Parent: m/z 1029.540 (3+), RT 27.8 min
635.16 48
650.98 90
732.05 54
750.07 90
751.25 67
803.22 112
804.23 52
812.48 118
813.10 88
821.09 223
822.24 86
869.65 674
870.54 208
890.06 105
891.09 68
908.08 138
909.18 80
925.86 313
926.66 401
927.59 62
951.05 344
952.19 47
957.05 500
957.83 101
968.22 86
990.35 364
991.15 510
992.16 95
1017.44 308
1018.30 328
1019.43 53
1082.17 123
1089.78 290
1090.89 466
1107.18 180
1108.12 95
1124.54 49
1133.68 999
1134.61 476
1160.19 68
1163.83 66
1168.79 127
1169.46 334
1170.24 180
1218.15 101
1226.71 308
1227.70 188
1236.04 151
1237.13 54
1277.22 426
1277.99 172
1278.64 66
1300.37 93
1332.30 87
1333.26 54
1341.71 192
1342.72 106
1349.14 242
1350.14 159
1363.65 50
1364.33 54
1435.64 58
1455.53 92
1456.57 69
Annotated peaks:
mz,ion
1300.37,y13+
650.98,y13++
812.48,y16++
869.65,y17++
925.86,y18++
990.35,y19++
1089.78,y21++
1133.68,y22++
1169.46,y23++
1226.71,y24++
1277.22,y25++
1341.71,y26++
635.16,b5+
750.07,b6+
821.09,b7+
908.08,b8+
1107.18,b10+
1124.54,y22-H2O++
890.06,b8-H2O+
1018.30,b9-H2O+
803.22,b7-H2O+ or y16-H2O++
822.24,b7+ isotope
891.09,b8-H2O+ isotope
909.18,b8+ isotope
1019.43,b9-H2O+ isotope
1108.12,b10+ isotope
Interpretation: AFWETDASQAEINPLILTGDGKVIALDAK
Probability: 90%
Chemical formula: C139H220N34O45
Calculated monoisotopic mass: 3085.5972 Da
Backbone bonds with an ion: 11 of 28
From protein: Succinate--CoA ligase [ADP-forming] subunit beta (sucC, B2UGE2)
Residues: 187-215
Measured neutral mass: 3085.598 Da
Order taken from the database: A1-W3, Q9-A10, P14-I16, L17-K29

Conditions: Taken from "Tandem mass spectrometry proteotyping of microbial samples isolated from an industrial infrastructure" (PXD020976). Digestion of the proteins employed trypsin. Acquisition instrument: LTQ Orbitrap. The fragment scans are low resolution (about ±0.5 m/z).